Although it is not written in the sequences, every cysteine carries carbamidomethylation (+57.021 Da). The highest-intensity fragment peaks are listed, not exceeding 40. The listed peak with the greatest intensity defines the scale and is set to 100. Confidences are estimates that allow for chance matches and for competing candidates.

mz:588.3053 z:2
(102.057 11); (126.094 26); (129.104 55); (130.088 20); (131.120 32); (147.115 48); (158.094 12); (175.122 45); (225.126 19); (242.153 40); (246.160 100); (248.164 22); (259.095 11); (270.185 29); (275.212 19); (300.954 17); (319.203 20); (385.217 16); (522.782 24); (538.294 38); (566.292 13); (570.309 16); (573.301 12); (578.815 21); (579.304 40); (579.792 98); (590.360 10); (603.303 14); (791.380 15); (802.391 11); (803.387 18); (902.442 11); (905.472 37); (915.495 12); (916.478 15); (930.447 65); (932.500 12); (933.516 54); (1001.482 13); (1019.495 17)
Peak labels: 246.160 (y2) | 579.792 (precursor-17(2+)) | 930.447 (b8) | 175.122 (y1) | 579.304 (precursor-18(2+)) | 1019.495 (y9) | 385.217 (b3) | 791.380 (y7) | 603.303 (b5) | 1001.482 (b9) | 158.094 (y1-17) | 573.301 (y5) | 102.057 (E immonium)
Peptide call: RVEMSPTEAR 99%
PTMs: none; Formula: C47H82N16O17S; Calculated monoisotopic mass: 1174.5765 Da; Precursor mass error: +16.7 ppm; Intensity explained: 41%; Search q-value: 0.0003; Precursor neutral mass: 1174.596 Da

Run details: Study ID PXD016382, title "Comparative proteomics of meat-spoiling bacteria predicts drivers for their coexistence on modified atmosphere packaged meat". Sample details: material: bacterial cells; medium: meat simulation medium; time: exponential growth phase. Protease: trypsin. Instrument: Q Exactive HF-X (fragmentation by HCD).